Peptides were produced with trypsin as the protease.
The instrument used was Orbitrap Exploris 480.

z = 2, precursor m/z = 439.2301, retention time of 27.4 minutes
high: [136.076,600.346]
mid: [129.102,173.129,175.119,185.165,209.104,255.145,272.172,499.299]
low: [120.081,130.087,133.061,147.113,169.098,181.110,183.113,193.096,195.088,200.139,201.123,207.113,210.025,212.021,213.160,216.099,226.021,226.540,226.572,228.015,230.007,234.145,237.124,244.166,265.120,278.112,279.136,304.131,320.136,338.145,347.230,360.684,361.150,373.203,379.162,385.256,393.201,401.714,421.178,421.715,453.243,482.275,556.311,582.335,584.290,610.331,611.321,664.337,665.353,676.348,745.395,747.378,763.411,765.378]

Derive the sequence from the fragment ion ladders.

Precursor neutral mass is 876.446 Da (m/z 439.2301, charge state 2+).

Stepping through the y ions from the C-terminus, beginning from water plus a proton (19.018):
y1 175.119: +156.101 = R
y2 272.172: +97.053 = P
y3 385.256: +113.084 = L/I
y4 499.299: +114.043 = N
y5 600.346: +101.047 = T
y6 763.411: +163.065 = Y
Last y ion to MH+: 114.04 = a gap consistent with N, or G + G

b ladder as read from the N-terminus, with a proton (1.007) as the base:
b ion 278.112: +277.105 = a gap, perhaps N + Y
b ion 379.162: +101.050 = T

So far the sequence reads <gap 114.04>YTNLPR, with masses in place of the unread parts. L stands for leucine or isoleucine, which have the same mass.

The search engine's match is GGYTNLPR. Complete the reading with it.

114.04 Da is GG, whose residues add up to 114.043.
The whole peptide comes to 876.445 Da, against 876.446 measured.

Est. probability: 0.99
Peak annotations: y(1) 175.119 | y(2) 272.172 | y(3) 385.256 | y(4) 499.299 | y(5) 600.346 | y(6) 763.411 | b(3) 278.112 | b(4) 379.162 | y(2)-NH3 255.145 | y(4)-NH3 482.275 | y(5)-H2O 582.335 | y(6)-H2O 745.395 | y(6)-H2O(2+) 373.203 | y(7)-H2O(2+) 401.714 | b(4)-H2O 361.150 | internal TN 216.099 | internal YT-CO 237.124 | internal YT 265.120 | imm. Y 136.076